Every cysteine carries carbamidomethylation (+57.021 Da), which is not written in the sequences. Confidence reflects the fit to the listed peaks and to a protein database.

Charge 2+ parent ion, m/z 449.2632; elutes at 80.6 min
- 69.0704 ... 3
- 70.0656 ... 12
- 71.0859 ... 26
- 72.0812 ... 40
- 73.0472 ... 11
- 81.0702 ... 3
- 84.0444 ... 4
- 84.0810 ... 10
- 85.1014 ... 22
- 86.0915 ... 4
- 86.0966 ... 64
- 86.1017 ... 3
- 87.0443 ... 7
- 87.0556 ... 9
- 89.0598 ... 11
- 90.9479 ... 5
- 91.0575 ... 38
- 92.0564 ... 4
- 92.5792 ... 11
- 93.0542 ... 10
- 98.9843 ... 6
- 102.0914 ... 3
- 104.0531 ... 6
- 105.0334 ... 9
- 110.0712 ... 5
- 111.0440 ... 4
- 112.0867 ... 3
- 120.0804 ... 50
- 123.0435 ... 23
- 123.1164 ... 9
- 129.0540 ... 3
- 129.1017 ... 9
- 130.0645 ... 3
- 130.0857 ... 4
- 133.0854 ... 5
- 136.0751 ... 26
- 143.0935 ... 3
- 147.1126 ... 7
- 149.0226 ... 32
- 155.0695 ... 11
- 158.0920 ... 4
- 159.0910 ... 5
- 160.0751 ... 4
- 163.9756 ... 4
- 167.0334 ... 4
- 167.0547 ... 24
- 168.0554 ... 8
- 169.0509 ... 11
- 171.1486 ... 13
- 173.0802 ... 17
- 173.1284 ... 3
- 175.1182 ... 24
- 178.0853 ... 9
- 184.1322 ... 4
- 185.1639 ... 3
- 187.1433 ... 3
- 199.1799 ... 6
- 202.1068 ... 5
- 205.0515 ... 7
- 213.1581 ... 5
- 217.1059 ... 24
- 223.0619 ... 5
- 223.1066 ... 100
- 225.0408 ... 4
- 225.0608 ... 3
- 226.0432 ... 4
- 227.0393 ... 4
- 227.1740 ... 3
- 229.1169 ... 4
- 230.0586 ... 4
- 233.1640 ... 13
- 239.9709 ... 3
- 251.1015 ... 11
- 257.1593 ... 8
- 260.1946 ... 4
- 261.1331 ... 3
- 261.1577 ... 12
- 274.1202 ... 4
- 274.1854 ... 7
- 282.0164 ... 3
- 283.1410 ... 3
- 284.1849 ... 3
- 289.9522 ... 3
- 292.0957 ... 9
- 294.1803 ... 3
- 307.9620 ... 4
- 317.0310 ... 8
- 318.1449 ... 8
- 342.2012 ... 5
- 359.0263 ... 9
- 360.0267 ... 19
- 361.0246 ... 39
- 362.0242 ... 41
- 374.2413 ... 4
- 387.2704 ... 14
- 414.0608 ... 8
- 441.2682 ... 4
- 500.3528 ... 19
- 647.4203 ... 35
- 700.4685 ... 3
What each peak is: 72.0812 = imm(V), 86.0966 = imm(L/I), 112.0867 = imm(R-NH3), 120.0804 = imm(F), 136.0751 = imm(Y), 158.0920 = y1-NH3, 175.1182 = y1, 223.1066 = a2, 251.1015 = b2, 257.1593 = y2-NH3, 274.1854 = y2, 374.2413 = int. FLI, 387.2704 = y3, 500.3528 = y4, 647.4203 = y5
Putative IDs:
* SYFLIVR | 0.99
Mods: none
Elemental formula: C44H68N10O10
Precursor error: -0.2 ppm
Explained intensity: 36%
Backbone bonds with an ion: 5 of 6

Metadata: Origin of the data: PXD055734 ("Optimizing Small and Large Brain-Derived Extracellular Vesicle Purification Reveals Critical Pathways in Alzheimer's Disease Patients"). Source organism: Homo sapiens. The sample: material: brain-derived extracellular vesicles (prefrontal cortex, post-mortem); clinical group: Alzheimer's disease; extract: enriched-large extracellular vesicles; brain dissociation enzyme: collagenase. The enzyme used for digestion was trypsin. The instrument in this experiment was Q Exactive; ions were fragmented by HCD.